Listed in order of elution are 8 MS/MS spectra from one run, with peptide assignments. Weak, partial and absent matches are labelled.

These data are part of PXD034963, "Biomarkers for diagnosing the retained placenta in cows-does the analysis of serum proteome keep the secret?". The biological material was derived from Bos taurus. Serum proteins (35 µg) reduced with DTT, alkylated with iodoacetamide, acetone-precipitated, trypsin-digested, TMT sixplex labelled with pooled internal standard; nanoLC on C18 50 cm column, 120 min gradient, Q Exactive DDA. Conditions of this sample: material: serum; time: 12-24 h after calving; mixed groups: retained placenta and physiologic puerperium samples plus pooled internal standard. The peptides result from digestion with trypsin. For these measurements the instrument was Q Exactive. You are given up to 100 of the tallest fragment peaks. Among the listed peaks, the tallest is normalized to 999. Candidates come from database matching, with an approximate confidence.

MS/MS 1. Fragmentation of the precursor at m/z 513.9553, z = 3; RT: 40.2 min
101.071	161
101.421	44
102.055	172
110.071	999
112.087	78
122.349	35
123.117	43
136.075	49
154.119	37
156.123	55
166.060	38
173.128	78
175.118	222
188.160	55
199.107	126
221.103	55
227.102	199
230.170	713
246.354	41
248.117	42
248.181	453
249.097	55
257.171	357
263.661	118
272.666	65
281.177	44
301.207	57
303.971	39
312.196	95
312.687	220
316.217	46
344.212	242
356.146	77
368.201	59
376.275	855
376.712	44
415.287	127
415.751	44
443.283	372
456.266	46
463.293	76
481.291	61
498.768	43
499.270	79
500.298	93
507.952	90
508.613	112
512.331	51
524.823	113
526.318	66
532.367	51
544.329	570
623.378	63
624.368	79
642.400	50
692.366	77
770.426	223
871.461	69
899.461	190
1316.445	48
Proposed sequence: [+229.1629]-NVTPEEQHK[+229.1629] (very high)
Assignments: 101.071 is imm(Q); 102.055 is imm(E); 110.071 is imm(H); 199.107 is internal TP; 227.102 is internal PE; 230.170 is whole tag; 257.171 is y2²⁺; 312.687 is y3-NH3²⁺; 316.217 is a1; 344.212 is b1; 356.146 is internal PEE; 376.275 is y1; 376.712 is y4-H2O²⁺; 415.287 is a2; 443.283 is b2; 498.768 is y6²⁺; 507.952 is precursor-H2O³⁺; 526.318 is b3-H2O; 544.329 is b3; 623.378 is b4-H2O; 770.426 is b5; 899.461 is b6

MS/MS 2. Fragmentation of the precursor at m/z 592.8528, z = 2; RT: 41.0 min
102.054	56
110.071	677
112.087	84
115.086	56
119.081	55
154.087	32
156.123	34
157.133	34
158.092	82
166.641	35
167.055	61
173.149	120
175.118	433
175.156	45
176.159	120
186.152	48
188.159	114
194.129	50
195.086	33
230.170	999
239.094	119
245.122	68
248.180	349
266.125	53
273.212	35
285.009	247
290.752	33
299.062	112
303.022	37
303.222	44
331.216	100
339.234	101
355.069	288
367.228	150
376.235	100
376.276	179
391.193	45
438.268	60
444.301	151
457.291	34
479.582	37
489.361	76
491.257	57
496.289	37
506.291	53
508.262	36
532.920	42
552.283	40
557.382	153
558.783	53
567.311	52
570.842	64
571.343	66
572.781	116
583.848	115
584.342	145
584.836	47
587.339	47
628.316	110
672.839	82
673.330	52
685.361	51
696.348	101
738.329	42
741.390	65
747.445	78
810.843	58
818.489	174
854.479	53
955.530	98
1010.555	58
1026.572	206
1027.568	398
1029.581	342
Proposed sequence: [+229.1629]-TLIHGATSR (moderate)
Assignments: 110.071 is imm(H); 112.087 is imm(R-NH3); 158.092 is y1-NH3; 175.118 is y1; 230.170 is whole tag; 245.122 is y2-NH3; 266.125 is internal HGA; 303.222 is a1; 331.216 is b1; 367.228 is b5-H2O²⁺; 376.235 is b5²⁺; 444.301 is b2; 491.257 is y5; 557.382 is b3; 583.848 is precursor-H2O²⁺; 584.342 is precursor-NH3²⁺; 628.316 is y6; 741.390 is y7; 854.479 is y8

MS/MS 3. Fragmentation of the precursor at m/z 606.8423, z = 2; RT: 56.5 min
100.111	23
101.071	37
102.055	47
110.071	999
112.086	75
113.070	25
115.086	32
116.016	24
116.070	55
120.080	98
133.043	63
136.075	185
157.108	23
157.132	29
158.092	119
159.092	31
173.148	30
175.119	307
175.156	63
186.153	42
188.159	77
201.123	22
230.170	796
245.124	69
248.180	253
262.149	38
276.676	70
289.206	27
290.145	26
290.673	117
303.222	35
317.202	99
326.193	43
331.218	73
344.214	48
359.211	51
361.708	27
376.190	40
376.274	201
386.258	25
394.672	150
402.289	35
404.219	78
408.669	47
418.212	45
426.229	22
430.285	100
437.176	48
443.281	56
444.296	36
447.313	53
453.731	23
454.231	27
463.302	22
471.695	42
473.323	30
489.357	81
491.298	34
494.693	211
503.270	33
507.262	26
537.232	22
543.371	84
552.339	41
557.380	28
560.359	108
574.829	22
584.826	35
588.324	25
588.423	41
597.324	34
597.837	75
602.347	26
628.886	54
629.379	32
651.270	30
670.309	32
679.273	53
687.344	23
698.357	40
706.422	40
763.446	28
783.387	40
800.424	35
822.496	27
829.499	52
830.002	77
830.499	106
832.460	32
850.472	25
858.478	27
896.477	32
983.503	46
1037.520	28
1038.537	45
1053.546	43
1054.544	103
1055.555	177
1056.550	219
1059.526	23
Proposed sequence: [+229.1629]-TLVYGSTSR (moderate)
Assignments: 112.086 is imm(R-NH3); 136.075 is imm(Y); 157.108 is y1-H2O; 158.092 is y1-NH3; 175.119 is y1; 230.170 is whole tag; 245.124 is y2-NH3; 262.149 is y2; 303.222 is a1; 331.218 is b1; 376.190 is y7-H2O²⁺; 444.296 is b2; 543.371 is b3; 597.837 is precursor-H2O²⁺; 670.309 is y6; 706.422 is b4; 763.446 is b5; 832.460 is b6-H2O; 850.472 is b6; 1038.537 is b8

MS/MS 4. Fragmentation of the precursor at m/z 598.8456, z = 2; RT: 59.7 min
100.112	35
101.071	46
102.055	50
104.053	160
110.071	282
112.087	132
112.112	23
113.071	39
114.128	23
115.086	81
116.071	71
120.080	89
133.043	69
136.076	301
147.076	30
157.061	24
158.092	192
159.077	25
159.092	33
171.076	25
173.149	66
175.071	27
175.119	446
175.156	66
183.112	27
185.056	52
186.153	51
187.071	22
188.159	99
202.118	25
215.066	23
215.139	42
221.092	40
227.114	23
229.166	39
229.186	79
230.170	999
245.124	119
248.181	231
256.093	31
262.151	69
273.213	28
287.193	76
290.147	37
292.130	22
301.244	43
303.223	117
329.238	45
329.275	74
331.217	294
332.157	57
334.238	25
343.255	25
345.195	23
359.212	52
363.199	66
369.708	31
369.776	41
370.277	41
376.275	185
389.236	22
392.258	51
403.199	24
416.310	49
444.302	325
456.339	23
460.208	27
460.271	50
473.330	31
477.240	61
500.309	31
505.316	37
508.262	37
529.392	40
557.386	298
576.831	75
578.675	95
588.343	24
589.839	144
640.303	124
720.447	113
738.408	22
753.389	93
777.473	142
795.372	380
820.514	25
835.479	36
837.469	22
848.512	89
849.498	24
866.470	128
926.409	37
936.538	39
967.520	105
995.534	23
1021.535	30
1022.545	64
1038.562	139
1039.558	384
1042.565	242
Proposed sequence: [+229.1629]-TLIYGASSR (moderate)
Assignments: 112.087 is imm(R-NH3); 136.076 is imm(Y); 158.092 is y1-NH3; 175.119 is y1; 230.170 is whole tag; 245.124 is y2-NH3; 262.151 is y2; 292.130 is internal YGA; 303.223 is a1; 331.217 is b1; 332.157 is y3-NH3; 403.199 is y4-NH3; 416.310 is a2; 444.302 is b2; 460.208 is y5-NH3; 477.240 is y5; 529.392 is a3; 557.386 is b3; 589.839 is precursor-H2O²⁺; 640.303 is y6; 720.447 is b4; 753.389 is y7; 777.473 is b5; 820.514 is a6; 848.512 is b6; 866.470 is y8

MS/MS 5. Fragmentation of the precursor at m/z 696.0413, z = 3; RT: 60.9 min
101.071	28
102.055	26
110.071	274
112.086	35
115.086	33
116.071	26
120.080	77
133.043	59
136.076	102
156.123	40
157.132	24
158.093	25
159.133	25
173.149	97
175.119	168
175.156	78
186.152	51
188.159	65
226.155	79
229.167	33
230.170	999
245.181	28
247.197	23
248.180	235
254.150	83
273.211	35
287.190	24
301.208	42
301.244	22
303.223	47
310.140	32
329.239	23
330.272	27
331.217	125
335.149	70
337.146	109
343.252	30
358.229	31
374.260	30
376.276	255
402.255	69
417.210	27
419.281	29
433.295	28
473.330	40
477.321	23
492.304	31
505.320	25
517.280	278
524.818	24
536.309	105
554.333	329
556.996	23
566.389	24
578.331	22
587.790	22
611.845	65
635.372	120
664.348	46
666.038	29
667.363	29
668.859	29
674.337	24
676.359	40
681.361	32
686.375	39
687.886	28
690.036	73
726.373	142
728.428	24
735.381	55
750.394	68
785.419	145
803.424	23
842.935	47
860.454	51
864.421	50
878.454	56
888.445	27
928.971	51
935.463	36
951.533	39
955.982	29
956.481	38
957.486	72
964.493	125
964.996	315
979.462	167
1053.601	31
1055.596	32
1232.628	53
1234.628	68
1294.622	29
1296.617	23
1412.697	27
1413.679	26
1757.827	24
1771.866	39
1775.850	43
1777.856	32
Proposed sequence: [+229.1629]-TADFAEDK[+229.1629]DVC[+57.0215]K[+229.1629] (very high)
Assignments: 102.055 is imm(E); 120.080 is imm(F); 133.043 is imm(C(cam)); 230.170 is whole tag; 303.223 is a1; 331.217 is b1; 374.260 is a2; 376.276 is y1; 402.255 is b2; 517.280 is b3; 536.309 is y2; 554.333 is y5²⁺; 611.845 is y6²⁺; 635.372 is y3; 664.348 is b4; 667.363 is y7-H2O²⁺; 668.859 is b8²⁺; 676.359 is y7²⁺; 690.036 is precursor-H2O³⁺; 726.373 is b9²⁺; 735.381 is b5; 750.394 is y4; 785.419 is y9²⁺; 842.935 is y10²⁺; 864.421 is b6; 878.454 is y11²⁺; 979.462 is b7

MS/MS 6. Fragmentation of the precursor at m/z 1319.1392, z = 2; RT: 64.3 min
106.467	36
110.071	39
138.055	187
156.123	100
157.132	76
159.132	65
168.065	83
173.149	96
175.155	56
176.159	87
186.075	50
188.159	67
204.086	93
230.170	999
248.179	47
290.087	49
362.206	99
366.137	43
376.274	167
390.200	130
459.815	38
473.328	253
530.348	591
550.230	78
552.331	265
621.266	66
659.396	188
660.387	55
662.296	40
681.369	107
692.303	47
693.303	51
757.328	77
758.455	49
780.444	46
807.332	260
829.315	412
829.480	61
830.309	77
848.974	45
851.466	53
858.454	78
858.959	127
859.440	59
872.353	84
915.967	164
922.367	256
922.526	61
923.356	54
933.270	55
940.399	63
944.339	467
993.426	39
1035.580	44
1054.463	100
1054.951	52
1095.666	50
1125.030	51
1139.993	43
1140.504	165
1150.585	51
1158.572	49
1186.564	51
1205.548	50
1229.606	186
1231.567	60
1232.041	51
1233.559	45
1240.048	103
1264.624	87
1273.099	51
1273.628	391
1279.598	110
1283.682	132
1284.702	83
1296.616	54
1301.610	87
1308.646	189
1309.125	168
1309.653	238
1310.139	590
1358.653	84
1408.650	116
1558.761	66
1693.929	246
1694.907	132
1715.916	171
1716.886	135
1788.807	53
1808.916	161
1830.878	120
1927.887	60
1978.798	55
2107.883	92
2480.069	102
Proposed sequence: [+229.1629]-C[+57.0215]C[+57.0215]AADDK[+229.1629]EAC[+57.0215]FAVEGPK[+229.1629] and a sodium ion in place of a proton (+21.982 Da), position not fixed by the fragments (high)
Assignments: 230.170 is whole tag; 362.206 is a1; 376.274 is y1; 390.200 is b1; 473.328 is y2; 530.348 is y3; 550.230 is b2; 621.266 is b3; 681.369 is y4; 692.303 is b4; 780.444 is y5; 807.332 is b5; 851.466 is y6; 858.454 is y11²⁺; 858.959 is y11²⁺ isotope; 915.967 is y12²⁺; 922.367 is b6; 1054.463 is b14²⁺; 1158.572 is y8; 1229.606 is y9; 1279.598 is b7; 1310.139 is precursor-H2O²⁺; 1358.653 is y10; 1408.650 is b8; 1715.916 is y11

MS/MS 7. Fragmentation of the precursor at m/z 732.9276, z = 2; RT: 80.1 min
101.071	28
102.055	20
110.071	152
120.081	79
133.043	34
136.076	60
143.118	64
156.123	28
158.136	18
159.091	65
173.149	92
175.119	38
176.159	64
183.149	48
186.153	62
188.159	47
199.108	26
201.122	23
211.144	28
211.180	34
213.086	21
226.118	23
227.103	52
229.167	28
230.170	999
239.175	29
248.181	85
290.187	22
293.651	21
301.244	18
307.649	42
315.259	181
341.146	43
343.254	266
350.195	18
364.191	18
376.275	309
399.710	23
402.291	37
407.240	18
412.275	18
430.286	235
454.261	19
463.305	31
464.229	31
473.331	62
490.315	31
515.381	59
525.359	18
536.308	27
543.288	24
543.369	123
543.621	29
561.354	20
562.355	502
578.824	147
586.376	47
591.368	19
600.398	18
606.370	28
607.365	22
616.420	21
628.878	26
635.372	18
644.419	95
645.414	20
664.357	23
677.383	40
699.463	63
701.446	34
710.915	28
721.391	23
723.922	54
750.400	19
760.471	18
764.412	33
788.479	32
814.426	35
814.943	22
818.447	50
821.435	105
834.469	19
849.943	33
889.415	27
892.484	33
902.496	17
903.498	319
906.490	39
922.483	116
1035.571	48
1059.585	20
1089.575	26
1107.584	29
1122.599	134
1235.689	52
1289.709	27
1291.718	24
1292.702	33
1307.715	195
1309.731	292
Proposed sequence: [+229.1629]-LSLTGSDWK[+229.1629] (very high)
Assignments: 159.091 is imm(W); 201.122 is internal SL; 230.170 is whole tag; 315.259 is a1; 343.254 is b1; 376.275 is y1; 402.291 is a2; 412.275 is b2-H2O; 430.286 is b2; 525.359 is b3-H2O; 543.369 is b3; 562.355 is y2; 616.420 is a4; 644.419 is b4; 677.383 is y3; 701.446 is b5; 723.922 is precursor-H2O²⁺; 764.412 is y4; 788.479 is b6; 821.435 is y5; 903.498 is b7; 922.483 is y6; 1035.571 is y7; 1089.575 is b8; 1122.599 is y8

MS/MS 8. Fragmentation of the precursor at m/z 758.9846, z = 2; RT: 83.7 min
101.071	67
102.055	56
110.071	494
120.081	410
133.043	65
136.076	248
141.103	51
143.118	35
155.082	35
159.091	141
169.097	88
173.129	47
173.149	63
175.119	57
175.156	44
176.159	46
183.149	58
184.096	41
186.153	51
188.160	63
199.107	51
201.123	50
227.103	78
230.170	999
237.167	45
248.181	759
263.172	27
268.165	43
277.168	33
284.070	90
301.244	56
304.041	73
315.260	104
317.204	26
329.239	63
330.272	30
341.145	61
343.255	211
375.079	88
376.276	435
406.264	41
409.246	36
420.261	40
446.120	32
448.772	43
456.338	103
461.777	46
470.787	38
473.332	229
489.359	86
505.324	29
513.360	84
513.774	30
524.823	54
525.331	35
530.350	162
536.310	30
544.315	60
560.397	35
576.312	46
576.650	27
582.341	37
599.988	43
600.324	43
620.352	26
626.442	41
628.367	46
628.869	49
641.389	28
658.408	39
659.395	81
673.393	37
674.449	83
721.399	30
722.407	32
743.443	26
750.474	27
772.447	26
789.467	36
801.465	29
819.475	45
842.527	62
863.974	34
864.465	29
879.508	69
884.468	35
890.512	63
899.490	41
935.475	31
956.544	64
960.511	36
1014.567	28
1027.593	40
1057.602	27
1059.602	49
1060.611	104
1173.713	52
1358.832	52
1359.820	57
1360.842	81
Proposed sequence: [+229.1629]-LIGLTDNALK[+229.1629] isolated at M+1 (very high)
Assignments: 230.170 is whole tag; 315.260 is a1; 343.255 is b1; 376.276 is y1; 456.338 is b2; 489.359 is y2; 513.360 is b3; 560.397 is y3; 626.442 is b4; 674.449 is y4; 772.447 is y5-NH3; 789.467 is y5; 842.527 is b6; 890.512 is y6; 1027.593 is b8; 1060.611 is y8; 1173.713 is y9